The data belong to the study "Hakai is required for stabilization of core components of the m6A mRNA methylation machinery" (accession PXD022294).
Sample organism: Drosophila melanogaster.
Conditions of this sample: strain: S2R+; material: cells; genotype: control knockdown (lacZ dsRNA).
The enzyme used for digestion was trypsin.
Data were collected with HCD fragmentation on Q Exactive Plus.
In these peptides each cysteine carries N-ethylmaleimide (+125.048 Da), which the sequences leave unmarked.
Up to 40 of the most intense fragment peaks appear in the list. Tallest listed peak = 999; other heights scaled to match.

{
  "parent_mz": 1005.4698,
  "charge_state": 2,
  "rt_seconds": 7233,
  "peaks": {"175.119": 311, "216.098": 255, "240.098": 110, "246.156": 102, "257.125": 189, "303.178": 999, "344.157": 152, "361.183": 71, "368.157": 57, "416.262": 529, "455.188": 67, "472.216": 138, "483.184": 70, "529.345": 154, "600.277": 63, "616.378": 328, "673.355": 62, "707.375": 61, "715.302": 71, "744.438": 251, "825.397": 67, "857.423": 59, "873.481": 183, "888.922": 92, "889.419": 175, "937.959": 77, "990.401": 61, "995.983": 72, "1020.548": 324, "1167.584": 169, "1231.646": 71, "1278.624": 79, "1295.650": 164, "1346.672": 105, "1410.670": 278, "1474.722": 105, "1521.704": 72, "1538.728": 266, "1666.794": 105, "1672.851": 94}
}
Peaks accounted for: y(3) at 303.178, y(4) at 416.262, y(6) at 616.378, y(9) at 1020.548, y(1) at 175.119, y(12) at 1410.670, y(13) at 1538.728, b(2) at 216.098, y(7) at 744.438, internal QQ at 257.125, y(8) at 873.481, y(15)-NH3²⁺ at 889.419, y(10) at 1167.584, y(11) at 1295.650, y(5) at 529.345, b(3) at 344.157, b(4) at 472.216, y(12)-CH4SO at 1346.672, y(13)-CH4SO at 1474.722, y(14) at 1666.794, y(2) at 246.156, y(15)-H2O²⁺ at 888.922, y(11)-NH3 at 1278.624, y(13)-NH3 at 1521.704, b(6) at 715.302, y(11)-CH4SO at 1231.646, b(4)-NH3 at 455.188, b(5) at 600.277, b(8) at 990.401
Suggested sequence: SQQQQDQM(ox)FEQSIIGAR (0.99)
PTMs: oxidation on M8
Theoretical neutral mass: 2008.9273 Da
Share of listed intensity explained: 88%
Bond coverage: 15 of 16
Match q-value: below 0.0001
Protein match: Isoform 1 of Protein enabled (ena, Q8T4F7-1)
Residues: 139-155
Measured neutral mass: 2008.925 Da
Residues the ladder does not order: S1-Q2